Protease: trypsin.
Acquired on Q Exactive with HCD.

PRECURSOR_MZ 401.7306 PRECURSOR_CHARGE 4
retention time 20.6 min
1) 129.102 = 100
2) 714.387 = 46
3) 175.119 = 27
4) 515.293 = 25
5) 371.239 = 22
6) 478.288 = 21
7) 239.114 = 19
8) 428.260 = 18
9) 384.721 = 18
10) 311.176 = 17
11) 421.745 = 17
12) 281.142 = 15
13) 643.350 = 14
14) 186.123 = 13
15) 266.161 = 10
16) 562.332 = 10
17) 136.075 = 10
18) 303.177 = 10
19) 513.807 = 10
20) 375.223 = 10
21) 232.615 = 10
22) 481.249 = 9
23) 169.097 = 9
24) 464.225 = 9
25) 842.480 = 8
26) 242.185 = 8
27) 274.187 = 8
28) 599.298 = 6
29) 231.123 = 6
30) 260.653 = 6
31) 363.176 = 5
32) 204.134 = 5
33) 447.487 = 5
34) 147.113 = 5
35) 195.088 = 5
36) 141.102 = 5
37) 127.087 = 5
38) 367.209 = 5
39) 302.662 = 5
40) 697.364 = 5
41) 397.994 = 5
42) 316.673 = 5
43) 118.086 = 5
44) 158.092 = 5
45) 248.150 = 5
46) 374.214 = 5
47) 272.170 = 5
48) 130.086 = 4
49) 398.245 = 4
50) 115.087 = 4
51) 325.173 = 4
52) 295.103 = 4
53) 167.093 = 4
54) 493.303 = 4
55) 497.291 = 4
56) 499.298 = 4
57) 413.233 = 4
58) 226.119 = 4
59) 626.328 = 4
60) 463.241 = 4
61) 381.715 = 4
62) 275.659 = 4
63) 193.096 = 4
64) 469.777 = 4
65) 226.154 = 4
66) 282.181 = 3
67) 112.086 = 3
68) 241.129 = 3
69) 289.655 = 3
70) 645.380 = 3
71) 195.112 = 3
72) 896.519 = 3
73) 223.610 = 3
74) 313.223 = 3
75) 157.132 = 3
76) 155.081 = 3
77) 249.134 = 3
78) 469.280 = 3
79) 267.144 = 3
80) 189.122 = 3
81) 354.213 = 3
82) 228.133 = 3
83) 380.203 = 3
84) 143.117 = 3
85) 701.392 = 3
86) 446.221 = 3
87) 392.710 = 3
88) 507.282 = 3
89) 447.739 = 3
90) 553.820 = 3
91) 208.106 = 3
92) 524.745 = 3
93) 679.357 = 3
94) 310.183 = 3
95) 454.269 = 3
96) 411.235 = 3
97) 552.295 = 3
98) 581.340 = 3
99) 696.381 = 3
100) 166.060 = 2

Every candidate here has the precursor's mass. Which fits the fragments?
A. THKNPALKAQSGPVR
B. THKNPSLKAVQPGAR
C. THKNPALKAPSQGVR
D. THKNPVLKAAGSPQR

(A)
Matched b and y ion counts: 22 for A, 11 for B, 18 for C and 12 for D.

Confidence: 99%
Ions assigned: y1 175.119 | y2 274.187 | y3 371.239 | y3(2+) 186.123 | y4 428.260 | y5 515.293 | y6 643.350 | y7 714.387 | y8 842.480 | y8(2+) 421.745 | y9(2+) 478.288 | y10(2+) 513.807 | y11(2+) 562.332 | y11(3+) 375.223 | y12(3+) 413.233 | b2 239.114 | b3 367.209 | b4 481.249 | b4(2+) 241.129 | b5(2+) 289.655 | b6(2+) 325.173 | b7(2+) 381.715 | y1-NH3 158.092 | y3-NH3 354.213 | y4-NH3 411.235 | y6-NH3 626.328 | y7-H2O 696.381 | y7-NH3 697.364 | y9-H2O(2+) 469.280 | y9-NH3(2+) 469.777 | y11-NH3(2+) 553.820 | b4-H2O 463.241 | b4-NH3 464.225 | b4-NH3(2+) 232.615 | b5-NH3(2+) 281.142 | int(GP-CO) 127.087 | int(PA-CO) 141.102 | int(GP) 155.081 | int(PA) 169.097 | int(LK) 242.185 | int(HK) 266.161 | int(PAL) 282.181 | int(ALK) 313.223 | int(HKN) 380.203 | immonium R-NH3 112.086